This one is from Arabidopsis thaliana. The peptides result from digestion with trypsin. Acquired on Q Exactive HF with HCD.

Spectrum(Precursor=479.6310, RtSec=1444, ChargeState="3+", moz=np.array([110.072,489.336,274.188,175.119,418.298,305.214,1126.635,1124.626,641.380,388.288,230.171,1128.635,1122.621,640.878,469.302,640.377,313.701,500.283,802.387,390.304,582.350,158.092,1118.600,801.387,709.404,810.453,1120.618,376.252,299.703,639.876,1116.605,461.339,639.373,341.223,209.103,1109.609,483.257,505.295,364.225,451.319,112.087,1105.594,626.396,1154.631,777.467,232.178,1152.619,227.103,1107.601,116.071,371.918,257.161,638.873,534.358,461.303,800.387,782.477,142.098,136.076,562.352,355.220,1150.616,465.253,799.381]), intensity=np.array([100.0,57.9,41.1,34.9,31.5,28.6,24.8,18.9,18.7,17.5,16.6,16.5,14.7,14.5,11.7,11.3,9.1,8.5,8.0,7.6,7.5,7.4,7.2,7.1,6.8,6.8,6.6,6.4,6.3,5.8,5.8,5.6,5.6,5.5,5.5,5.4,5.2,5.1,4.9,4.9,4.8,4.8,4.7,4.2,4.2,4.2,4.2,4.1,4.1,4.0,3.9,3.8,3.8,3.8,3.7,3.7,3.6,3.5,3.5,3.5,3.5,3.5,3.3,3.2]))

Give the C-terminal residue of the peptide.
That is arginine (R).

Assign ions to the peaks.
112.087: imm. R-NH3; 158.092: y1-NH3; 175.119: y1; 257.161: y2-NH3; 274.188: y2; 305.214: cleaved tag; 376.252: b1; 469.302: b3++; 483.257: y4-NH3; 500.283: y4; 505.295: b2; 582.350: b5++

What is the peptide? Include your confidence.
(tmtpro)-AEK(tmtpro)PEVR - 0.98

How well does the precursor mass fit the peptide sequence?
Theoretical m/z 479.6287; mass error +4.7 ppm.

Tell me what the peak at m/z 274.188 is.
At m/z 274.188 the ion is y2, which denotes the last 2 residues (VR), charge 1+.

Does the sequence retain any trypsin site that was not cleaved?
No, none.